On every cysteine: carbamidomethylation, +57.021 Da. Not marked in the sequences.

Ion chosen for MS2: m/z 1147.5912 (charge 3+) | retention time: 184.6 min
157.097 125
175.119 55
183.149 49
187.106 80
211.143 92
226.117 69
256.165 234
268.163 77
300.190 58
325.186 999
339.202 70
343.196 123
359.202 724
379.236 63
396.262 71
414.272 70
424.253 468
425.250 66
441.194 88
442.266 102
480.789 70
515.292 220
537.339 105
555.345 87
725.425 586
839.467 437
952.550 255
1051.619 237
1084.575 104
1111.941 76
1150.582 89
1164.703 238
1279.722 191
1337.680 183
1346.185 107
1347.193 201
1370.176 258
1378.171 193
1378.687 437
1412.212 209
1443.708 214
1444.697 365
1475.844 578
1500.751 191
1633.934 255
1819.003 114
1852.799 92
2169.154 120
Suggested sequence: GVVSVIMPVEDM[Oxidation]PHDANGTPVDIVLNPLGVPSR (tentative); GVVSVIM[Oxidation]PVEDMPHDANGTPVDIVLNPLGVPSR (tentative)
The doubt is over which residue is modified.
From protein: DNA-directed RNA polymerase subunit beta (rpoB, Q51561) | Organism: Pseudomonas aeruginosa | Neutral mass: 3439.752 Da
Annotation under the best match: b2 (157.097); y1 (175.119); internal-PL-CO (183.149); internal-VS (187.106); internal-PL (211.143); b3 (256.165); internal-PLG (268.163); internal-SVI (300.190); b4-H2O (325.186); b4 (343.196); y3 (359.202); a5 (414.272); b5-H2O (424.253); internal-PVED (441.194); b5 (442.266); y5 (515.292); b6-H2O (537.339); b6 (555.345); y7 (725.425); y8 (839.467); y9 (952.550); y10 (1051.619); y21^2+ (1084.575); y11 (1164.703); y12 (1279.722); y26-CH4SO^2+ (1346.185); y26^2+ (1378.171); y27^2+ (1443.708); y14 (1475.844); y16 (1633.934); y18 (1819.003)

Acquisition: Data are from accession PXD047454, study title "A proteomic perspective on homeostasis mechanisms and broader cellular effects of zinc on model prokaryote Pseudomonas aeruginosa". The specimen is from Pseudomonas aeruginosa PAO1. Protease used: trypsin. Measured on Q Exactive.